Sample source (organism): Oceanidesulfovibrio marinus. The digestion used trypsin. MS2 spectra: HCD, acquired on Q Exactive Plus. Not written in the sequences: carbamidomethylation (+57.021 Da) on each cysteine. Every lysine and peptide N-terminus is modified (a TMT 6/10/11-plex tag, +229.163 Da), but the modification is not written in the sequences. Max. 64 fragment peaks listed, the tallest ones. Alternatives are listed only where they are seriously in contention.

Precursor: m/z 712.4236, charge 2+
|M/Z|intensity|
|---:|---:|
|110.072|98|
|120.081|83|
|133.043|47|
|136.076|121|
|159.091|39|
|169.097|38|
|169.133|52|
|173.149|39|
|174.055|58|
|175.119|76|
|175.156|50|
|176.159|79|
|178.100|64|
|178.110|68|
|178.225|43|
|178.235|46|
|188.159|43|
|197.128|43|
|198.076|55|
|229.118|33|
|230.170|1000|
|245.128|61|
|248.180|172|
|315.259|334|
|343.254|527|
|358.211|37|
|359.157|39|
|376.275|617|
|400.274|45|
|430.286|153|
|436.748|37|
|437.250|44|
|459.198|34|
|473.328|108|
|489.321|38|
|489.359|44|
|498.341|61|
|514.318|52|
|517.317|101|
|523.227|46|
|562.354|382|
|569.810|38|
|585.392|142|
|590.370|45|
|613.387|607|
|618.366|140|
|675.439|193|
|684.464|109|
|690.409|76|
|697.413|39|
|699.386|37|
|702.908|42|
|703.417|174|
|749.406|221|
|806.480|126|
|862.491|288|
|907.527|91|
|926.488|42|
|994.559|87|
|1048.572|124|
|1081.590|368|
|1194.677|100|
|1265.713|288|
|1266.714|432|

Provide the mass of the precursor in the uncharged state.
Applying (m/z − 1.00728) × 2 yields 1422.833 Da.

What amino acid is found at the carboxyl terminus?
Lysine, i.e. K.

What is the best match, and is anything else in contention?
  IFAGMLADK, probable, 95%

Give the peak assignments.
120.08  imm(F)
230.17  cleaved tag
315.26  a1
343.25  b1
376.28  y1
703.42  precursor-H2O++
1048.57  b8
1081.59  y8